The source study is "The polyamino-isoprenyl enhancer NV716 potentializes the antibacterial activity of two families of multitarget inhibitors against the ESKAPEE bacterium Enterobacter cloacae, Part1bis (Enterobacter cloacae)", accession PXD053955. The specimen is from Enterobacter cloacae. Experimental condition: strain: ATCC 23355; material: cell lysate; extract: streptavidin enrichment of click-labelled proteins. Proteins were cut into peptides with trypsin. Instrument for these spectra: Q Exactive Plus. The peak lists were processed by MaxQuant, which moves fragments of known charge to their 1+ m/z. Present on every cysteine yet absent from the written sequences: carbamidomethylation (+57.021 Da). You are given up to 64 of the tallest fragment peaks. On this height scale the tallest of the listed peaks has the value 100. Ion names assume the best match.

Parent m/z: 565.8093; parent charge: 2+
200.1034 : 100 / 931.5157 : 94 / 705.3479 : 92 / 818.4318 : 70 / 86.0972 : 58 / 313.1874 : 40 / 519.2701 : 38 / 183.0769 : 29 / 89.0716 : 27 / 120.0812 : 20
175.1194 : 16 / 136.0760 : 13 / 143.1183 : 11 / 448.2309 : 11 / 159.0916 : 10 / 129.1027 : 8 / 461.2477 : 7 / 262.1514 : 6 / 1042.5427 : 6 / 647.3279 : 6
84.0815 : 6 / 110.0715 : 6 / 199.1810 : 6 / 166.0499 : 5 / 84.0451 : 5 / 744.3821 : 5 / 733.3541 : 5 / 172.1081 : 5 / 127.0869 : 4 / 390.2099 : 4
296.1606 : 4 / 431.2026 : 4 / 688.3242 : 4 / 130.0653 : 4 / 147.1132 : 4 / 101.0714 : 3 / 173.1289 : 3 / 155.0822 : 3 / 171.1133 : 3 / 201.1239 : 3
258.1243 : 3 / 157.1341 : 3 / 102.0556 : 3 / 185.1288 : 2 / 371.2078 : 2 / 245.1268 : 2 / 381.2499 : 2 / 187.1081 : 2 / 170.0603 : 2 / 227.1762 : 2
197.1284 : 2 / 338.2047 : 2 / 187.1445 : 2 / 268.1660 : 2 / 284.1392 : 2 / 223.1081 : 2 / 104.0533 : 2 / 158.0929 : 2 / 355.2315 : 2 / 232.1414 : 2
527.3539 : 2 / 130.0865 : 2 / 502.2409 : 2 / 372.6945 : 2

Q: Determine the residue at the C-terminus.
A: Arginine, symbol R.

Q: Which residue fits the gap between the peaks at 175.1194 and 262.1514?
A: The match is serine (S): gap 87.0320, residue mass 87.0320.

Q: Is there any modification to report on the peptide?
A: Modifications to report: none.

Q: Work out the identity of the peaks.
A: 175.12 (y1 +R); 262.15 (y2 +S); 448.23 (y3 +W); 519.27 (y4 +A); 705.35 (y5 +W); 818.43 (y6 +L); 931.52 (y7 +L); 200.10 (b2 +AQ); 313.19 (b3 +L); 158.09 (y1-NH3); 245.13 (y2-NH3); 431.20 (y3-NH3); 502.24 (y4-NH3); 688.32 (y5-NH3); 1042.54 (y8-NH3); 183.08 (b2-NH3); 296.16 (b3-NH3); 172.11 (a2); 199.18 (internal LL-CO); 227.18 (internal LL); 258.12 (internal WA); 355.23 (internal QLL); 371.21 (internal LWA); 84.05 (Imm-Q-NH3); 86.10 (Imm-L/I); 101.07 (Imm-Q); 159.09 (Imm-W)

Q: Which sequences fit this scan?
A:
- AQLLWAWSR: 99%

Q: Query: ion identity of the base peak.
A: The m/z 200.1034 peak is b2, meaning the first 2 residues (AQ), charge 1+.

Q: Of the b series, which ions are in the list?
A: b2 and b3.